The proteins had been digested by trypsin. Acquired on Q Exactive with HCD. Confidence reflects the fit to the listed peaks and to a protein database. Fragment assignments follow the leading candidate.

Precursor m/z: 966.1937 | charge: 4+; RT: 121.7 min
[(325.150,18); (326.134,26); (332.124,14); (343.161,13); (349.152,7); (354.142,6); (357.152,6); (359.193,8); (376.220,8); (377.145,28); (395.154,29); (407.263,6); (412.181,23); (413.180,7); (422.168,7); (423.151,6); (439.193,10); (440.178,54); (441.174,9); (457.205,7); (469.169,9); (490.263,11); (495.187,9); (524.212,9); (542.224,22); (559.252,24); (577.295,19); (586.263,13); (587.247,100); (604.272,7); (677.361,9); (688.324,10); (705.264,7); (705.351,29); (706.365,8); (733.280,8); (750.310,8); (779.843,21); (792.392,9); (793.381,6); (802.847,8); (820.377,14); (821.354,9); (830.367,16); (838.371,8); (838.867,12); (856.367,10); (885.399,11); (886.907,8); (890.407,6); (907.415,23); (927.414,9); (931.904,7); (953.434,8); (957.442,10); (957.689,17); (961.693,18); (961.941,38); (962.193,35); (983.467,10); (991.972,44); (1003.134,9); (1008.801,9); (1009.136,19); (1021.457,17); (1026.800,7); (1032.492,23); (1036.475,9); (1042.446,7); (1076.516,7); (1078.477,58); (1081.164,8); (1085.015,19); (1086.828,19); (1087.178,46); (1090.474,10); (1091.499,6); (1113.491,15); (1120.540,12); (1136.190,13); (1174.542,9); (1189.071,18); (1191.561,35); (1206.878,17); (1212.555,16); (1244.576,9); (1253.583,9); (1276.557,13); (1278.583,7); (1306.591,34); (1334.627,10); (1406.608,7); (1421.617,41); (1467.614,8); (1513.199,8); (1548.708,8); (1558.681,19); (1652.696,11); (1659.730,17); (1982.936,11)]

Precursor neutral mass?
Take the m/z, subtract 1.00728, multiply what remains by 4, and you get 3860.746 Da.

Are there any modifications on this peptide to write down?
No modification to report.

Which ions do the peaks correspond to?
b_5-NH3 (587.247); y_10 (1078.477); b_4-NH3 (440.178); y_18²⁺ (991.972); y_13 (1421.617); prec-NH3⁴⁺ (961.941); prec-NH3⁴⁺+i (962.193); y_11 (1191.561); y_12 (1306.591); y_6 (705.351); internal DNF (377.145); b_3-NH3 (326.134); y_8 (907.415); y_27³⁺ (1032.492); y_14²⁺ (779.843); y_19²⁺ (1085.015); y_28³⁺ (1086.828); y_5 (577.295); y_14 (1558.681); y_26³⁺+i (1009.136); y_21²⁺ (1189.071); prec-H2O⁴⁺ (961.693); b_3-H2O (325.150); y_15 (1659.730); y_9 (1021.457); y_15²⁺ (830.367); b_20-NH3²⁺ (1212.555); y_7 (820.377); b_3 (343.161); b_5-H2O (586.263); b_14-NH3²⁺ (838.867); y_20²⁺ (1120.540); y_4 (490.263); y_18 (1982.936); y_18-NH3²⁺ (983.467); y_6-NH3 (688.324); b_4-H2O (439.193); y_23²⁺ (1334.627); b_7-NH3 (821.354); y_22-NH3²⁺ (1244.576); y_11-NH3 (1174.542); y_26³⁺ (1008.801); internal PLLTHD (677.361); internal THDD (469.169); b_17-H2O²⁺ (1036.475); b_7 (838.371); b_6-NH3 (750.310); y_3-NH3 (359.193); y_16²⁺ (886.907); b_12-H2O (1467.614); b_26-NH3²⁺ (1513.199); y_3 (376.220); b_13-H2O²⁺ (802.847); b_15-NH3²⁺ (931.904); internal YAN (349.152); b_5 (604.272); y_19-NH3²⁺ (1076.516); b_4 (457.205); b_21²⁺ (1278.583); internal NNQ (357.152); internal THD (354.142)

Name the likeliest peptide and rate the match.
QVDNFYANNQYQHAWPLLTHDDLGNSDQSNQTK
Confidence: 0.99
Next best: none close

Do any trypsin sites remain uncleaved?
No.

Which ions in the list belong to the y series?
y3, y4, y5, y6, y7, y8, y9, y10, y11, y12, y13, y14, y15, y16, y18, y19, y20, y21, y23, y26, y27 and y28.

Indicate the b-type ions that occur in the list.
b3, b4, b5, b7 and b21.